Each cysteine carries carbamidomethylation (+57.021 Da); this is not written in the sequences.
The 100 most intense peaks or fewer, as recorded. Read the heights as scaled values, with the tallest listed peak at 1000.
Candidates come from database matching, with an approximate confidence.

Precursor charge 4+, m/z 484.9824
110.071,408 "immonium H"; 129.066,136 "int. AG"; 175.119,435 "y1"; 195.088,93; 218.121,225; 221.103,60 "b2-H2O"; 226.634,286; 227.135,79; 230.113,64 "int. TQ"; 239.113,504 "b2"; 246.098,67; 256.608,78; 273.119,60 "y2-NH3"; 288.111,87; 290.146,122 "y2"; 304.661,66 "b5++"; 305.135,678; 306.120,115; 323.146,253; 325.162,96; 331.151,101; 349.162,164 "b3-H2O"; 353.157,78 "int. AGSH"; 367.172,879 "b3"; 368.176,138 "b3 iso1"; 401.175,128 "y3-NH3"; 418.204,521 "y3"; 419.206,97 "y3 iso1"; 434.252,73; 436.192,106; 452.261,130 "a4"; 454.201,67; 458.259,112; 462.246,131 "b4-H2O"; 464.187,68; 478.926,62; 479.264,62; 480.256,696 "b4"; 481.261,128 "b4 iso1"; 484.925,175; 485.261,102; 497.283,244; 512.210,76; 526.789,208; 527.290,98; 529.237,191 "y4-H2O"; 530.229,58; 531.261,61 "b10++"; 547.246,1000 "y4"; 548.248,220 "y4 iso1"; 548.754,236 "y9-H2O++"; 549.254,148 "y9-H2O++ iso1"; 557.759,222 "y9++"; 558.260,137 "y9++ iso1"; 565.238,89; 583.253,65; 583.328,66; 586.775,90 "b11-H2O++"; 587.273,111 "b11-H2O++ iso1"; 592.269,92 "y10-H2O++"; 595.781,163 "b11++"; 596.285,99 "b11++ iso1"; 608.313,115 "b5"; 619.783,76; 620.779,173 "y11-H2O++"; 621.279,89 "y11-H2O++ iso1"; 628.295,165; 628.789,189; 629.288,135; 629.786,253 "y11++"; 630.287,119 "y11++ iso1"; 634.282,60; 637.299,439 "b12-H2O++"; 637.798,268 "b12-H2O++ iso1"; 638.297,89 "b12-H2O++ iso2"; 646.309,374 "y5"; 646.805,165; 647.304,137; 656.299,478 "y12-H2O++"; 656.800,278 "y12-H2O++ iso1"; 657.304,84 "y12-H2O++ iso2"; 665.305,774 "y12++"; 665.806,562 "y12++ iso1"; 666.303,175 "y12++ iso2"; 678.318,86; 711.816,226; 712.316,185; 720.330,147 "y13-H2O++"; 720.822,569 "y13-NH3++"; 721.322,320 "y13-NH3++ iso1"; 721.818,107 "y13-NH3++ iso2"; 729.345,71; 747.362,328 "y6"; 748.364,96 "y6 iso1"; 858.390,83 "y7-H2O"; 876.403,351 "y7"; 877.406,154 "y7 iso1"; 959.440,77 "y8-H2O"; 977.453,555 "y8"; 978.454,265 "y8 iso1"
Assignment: HTQIQAGSHTETVEQDR (0.99)
PTMs: none
Formula: C78H125N27O31
Mass error: -1.5 ppm
Matched intensity: 74%
Protein: Cornulin (CRNN, Q9UBG3)
Measured neutral mass: 1935.900 Da
Order not fixed by the main ion series: H1-T2, G7-S8

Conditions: Origin (species): Homo sapiens. Fragmentation | HCD.